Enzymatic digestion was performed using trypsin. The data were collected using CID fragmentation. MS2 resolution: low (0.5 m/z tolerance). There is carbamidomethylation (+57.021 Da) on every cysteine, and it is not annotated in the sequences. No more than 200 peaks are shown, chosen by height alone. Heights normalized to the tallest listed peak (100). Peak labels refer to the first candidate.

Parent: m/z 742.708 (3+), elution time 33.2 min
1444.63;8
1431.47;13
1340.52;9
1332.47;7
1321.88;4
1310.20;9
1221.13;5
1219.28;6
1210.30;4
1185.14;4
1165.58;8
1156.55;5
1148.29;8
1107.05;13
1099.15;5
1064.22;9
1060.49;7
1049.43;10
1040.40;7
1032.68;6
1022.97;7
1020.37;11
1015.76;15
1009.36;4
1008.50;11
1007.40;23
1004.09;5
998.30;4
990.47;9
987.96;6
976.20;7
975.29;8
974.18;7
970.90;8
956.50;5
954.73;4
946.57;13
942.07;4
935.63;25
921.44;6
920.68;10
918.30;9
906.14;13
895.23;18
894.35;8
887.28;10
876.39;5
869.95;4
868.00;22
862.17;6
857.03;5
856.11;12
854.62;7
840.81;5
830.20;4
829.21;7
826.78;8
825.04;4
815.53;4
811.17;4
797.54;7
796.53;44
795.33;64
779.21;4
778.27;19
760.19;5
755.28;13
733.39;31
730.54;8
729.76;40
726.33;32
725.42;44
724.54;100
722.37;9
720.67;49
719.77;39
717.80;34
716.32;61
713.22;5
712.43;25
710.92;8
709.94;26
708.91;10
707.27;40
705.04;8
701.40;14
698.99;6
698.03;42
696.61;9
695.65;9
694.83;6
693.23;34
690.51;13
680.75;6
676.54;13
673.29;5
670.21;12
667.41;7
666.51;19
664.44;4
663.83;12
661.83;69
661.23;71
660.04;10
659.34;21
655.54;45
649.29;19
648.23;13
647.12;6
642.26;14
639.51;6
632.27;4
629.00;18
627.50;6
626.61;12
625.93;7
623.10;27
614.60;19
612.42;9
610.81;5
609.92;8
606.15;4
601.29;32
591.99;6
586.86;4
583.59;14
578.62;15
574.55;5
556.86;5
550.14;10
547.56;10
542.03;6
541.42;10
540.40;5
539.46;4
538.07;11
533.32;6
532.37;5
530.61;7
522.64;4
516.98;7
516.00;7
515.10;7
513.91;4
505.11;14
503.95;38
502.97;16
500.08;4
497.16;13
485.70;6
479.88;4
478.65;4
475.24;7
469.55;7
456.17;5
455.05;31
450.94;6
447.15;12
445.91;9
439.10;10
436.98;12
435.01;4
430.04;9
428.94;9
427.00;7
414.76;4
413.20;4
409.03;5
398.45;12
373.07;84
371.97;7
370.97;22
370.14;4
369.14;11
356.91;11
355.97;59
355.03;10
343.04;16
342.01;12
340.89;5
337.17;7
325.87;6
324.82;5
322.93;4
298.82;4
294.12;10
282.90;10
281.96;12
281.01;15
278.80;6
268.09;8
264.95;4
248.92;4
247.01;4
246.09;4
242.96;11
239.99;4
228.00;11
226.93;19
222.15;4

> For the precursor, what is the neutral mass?
Applying (m/z − 1.00728) × 3 yields 2225.102 Da.

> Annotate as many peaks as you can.
- 795.33: y_7
- 398.45: y_7++
- 1165.58: y_11
- 583.59: y_11++
- 856.11: y_17++
- 1049.43: y_20++
- 887.28: b_8
- 716.32: b_14++
- 342.01: b_3-H2O
- 601.29: b_12-H2O++

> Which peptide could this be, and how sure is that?
EDDRGVSQSSSALVPRPSPNK
Certainty: good, 95%

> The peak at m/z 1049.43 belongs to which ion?
The ion at m/z 1049.43 is y_20++, corresponding to the last 20 residues (DDRGVSQSSSALVPRPSPNK), charge 2+.

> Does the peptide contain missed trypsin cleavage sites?
The number of missed sites is 1: after R4.

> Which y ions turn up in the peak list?
y7, y11, y17 and y20.

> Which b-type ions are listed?
b8 and b14.